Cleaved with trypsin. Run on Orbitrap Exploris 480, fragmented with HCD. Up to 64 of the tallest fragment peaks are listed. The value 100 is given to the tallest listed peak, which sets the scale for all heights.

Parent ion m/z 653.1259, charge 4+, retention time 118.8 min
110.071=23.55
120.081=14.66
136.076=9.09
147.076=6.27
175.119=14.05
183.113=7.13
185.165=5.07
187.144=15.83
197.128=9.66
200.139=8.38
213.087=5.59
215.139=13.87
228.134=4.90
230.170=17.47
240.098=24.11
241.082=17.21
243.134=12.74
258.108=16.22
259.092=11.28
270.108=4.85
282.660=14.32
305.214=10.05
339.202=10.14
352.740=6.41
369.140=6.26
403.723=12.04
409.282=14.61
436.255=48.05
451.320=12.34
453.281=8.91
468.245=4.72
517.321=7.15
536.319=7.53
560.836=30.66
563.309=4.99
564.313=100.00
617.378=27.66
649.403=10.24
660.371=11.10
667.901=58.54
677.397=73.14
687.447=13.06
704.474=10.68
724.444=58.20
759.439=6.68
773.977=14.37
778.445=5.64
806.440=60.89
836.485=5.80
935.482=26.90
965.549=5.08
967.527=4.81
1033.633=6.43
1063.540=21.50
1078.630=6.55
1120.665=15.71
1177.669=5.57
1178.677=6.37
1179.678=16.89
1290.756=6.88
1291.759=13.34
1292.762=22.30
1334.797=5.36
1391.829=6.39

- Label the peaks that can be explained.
  175.119 = y1 +R | 704.474 = y3 +PK[TMTpro] | 352.740 = y3^2+ | 409.282 = y4^2+ +I | 1033.633 = y6 +SE | 517.321 = y6^2+ | 1120.665 = y7 +S | 560.836 = y7^2+ | 617.378 = y8^2+ +I | 1334.797 = y9 +T | 667.901 = y9^2+ | 724.444 = y10^2+ +L | 773.977 = y11^2+ +V | 436.255 = b1 +[TMTpro]-M | 564.313 = b2 +Q | 677.397 = b3 +L | 806.440 = b4 +E | 935.482 = b5 +E | 1063.540 = b6 +Q | 687.447 = y3-17 | 660.371 = b3-17 | 536.319 = a2 | 649.403 = a3 | 778.445 = a4 | 187.144 = int LT-28 | 197.128 = int LT-18 | 200.139 = int QV-28 | 215.139 = int LT | 228.134 = int QV | 240.098 = int EQ-18 | 241.082 = int EE-18 | 243.134 = int LE | 258.108 = int EQ | 259.092 = int EE | 305.214 = whole tag

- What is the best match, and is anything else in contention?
  [TMTpro]-MQLEEQVLTISSEIPK[TMTpro]R [high]